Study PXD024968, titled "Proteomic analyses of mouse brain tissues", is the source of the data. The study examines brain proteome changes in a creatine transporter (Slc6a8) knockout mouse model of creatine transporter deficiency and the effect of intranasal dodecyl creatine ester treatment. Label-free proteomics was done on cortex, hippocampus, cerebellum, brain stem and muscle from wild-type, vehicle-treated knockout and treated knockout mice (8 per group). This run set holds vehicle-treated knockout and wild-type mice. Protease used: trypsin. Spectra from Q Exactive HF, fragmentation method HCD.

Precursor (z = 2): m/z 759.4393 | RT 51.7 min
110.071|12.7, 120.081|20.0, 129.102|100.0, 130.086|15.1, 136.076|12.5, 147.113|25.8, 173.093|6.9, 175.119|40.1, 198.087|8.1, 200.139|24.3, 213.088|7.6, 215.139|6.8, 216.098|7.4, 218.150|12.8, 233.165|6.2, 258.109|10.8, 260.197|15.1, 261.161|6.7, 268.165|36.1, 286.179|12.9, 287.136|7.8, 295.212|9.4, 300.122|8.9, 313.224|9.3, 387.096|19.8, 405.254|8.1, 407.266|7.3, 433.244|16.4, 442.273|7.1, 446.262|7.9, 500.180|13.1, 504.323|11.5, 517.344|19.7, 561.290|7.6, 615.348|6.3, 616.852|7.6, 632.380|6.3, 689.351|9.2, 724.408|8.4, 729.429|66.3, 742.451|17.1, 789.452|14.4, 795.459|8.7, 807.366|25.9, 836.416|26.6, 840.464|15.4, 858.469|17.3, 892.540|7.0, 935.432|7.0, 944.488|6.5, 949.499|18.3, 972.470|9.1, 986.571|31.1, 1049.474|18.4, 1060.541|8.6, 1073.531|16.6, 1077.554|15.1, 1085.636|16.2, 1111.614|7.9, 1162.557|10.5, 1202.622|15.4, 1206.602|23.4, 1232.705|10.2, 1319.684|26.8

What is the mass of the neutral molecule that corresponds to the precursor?
Multiplying (m/z − 1.00728) by 2 gives a neutral mass of 1516.864 Da.

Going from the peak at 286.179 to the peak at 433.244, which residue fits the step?
The spacing comes out at 147.065. That corresponds to phenylalanine (F), residue mass 147.068.

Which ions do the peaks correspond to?
129.102 y1-H2O; 729.429 y6; 268.165 b3-H2O; 986.571 y8; 147.113 y1; 120.081 imm(F); 858.469 y7; 433.244 b4; 1085.636 y9; 840.464 y7-H2O; 260.197 y2; 130.086 y1-NH3; 789.452 b7; 286.179 b3; 1232.705 y10; 1111.614 b10; 616.852 y10(2+); 407.266 y3; 173.093 b2; 632.380 y5; 615.348 y5-NH3

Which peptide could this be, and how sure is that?
ATIFVKEPPQFIK
P(correct): 0.98
Likely co-fragmented peptide: AKLEQLFQDEVAK (2+), giving 200.139 b2; 218.150 y2; 313.224 b3; 446.262 y4; 561.290 y5; 689.351 y6; 836.416 y7; 949.499 y8; 1077.554 y9; 1206.602 y10; 1319.684 y11